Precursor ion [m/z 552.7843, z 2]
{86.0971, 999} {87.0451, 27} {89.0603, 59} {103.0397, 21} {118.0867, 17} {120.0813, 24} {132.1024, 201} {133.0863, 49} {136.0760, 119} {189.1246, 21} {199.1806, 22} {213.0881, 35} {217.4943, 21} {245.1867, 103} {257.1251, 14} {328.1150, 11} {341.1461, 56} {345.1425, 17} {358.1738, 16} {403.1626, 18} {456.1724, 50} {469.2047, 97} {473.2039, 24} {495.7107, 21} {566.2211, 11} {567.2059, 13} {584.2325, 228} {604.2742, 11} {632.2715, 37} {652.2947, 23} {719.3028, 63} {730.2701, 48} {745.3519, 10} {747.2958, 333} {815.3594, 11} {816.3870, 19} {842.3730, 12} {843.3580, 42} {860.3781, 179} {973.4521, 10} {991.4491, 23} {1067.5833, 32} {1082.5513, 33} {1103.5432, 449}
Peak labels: 132.1024 y1, 245.1867 y2, 213.0881 b2, 328.1150 b3, 456.1724 b4, 584.2325 b5, 747.2958 b6, 860.3781 b7, 566.2211 b5-H2O, 567.2059 b5-NH3, 730.2701 b6-NH3, 842.3730 b7-H2O, 843.3580 b7-NH3, 719.3028 a6, 257.1251 internal QQ, 341.1461 internal PDQ, 469.2047 internal PDQQ, 632.2715 internal PDQQY, 745.3519 internal PDQQYL, 86.0971 imm(L/I), 136.0760 imm(Y)
Match: DPDQQYLIL
ID confidence: 99%
Other possibilities: -
Modified residues: none; Molecular formula: C50H77N11O17; Calculated monoisotopic mass: 1103.5499 Da; Error: +3.8 ppm; Source protein: Vacuolar protein sorting-associated protein 35 (VPS35, Q96QK1); Location: 502-510; Taxon: Homo sapiens

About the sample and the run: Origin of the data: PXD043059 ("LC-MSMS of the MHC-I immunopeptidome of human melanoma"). Taxonomy: Homo sapiens. Sample details: extract: MHC class I immunoprecipitated peptides. Data were acquired on peptides that had not been treated with a protease. Instrument = orbitrap.